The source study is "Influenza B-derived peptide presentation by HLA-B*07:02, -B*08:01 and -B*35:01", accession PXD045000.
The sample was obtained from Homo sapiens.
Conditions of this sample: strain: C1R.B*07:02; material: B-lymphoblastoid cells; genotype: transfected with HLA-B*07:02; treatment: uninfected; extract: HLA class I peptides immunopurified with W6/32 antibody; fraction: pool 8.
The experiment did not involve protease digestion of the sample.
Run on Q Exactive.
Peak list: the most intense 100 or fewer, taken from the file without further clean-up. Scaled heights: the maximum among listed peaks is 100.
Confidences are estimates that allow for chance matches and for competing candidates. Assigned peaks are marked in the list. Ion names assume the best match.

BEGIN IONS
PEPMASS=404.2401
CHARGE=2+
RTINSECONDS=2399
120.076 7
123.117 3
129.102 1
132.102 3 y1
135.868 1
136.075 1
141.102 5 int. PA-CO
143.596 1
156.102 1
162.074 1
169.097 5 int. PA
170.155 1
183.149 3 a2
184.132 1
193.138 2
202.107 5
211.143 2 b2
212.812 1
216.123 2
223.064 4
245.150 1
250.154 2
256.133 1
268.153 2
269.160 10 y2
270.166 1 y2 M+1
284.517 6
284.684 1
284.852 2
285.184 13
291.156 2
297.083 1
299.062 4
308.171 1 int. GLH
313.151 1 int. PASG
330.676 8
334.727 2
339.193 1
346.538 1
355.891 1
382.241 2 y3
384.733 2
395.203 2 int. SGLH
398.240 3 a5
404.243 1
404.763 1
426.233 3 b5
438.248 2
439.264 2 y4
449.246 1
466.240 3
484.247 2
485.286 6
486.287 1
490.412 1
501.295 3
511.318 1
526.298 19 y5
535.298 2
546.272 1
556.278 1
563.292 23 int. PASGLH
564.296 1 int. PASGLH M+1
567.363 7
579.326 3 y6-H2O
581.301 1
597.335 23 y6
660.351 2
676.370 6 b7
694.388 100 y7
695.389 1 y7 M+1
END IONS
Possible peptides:
* IPASGLHL, 99%
Modifications: none
Formula: C37H62N10O10
Calculated mass: 806.4650 Da
Error: +0.8 ppm
Share of listed intensity explained: 65%
Cleavages seen: 7 of 7
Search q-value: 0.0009
Protein match: Phosphoinositide 3-kinase adapter protein 1 (PIK3AP1, Q6ZUJ8)
Position in protein: 309-316
Species: Homo sapiens
Observed mass: 806.466 Da
Residues whose order the peaks leave open: none